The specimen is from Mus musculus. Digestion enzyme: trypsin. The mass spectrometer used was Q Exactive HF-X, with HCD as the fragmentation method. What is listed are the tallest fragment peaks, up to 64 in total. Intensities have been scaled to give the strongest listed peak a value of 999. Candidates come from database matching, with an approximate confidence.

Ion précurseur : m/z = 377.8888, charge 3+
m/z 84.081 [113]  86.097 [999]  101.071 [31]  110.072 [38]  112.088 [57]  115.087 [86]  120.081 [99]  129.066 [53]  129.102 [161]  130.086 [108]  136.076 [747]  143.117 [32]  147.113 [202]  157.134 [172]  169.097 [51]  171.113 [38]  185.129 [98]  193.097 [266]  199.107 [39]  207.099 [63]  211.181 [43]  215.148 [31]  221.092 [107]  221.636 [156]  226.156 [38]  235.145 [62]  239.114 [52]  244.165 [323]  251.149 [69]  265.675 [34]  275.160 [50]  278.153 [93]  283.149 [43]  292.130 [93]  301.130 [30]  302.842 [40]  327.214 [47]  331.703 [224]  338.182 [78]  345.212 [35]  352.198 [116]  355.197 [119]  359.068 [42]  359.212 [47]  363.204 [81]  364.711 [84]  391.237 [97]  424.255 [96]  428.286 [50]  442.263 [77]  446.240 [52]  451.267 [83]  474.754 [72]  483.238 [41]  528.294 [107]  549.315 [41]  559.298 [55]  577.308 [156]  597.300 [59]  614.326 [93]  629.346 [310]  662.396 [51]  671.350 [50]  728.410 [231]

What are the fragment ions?
  84.081 imm K-NH3
  86.097 imm L/I
  112.088 imm R-NH3
  129.102 y1-H2O
  130.086 y1-NH3
  136.076 imm Y
  143.117 a2
  147.113 y1
  171.113 b2
  199.107 int(PT)
  221.636 y4 2+
  226.156 y2-H2O
  244.165 y2
  327.214 b3
  345.212 y3
  424.255 y4-H2O
  442.263 y4
  549.315 a5
  559.298 b5-H2O
  577.308 b5

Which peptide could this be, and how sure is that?
GLRYSLPTPK, 0.99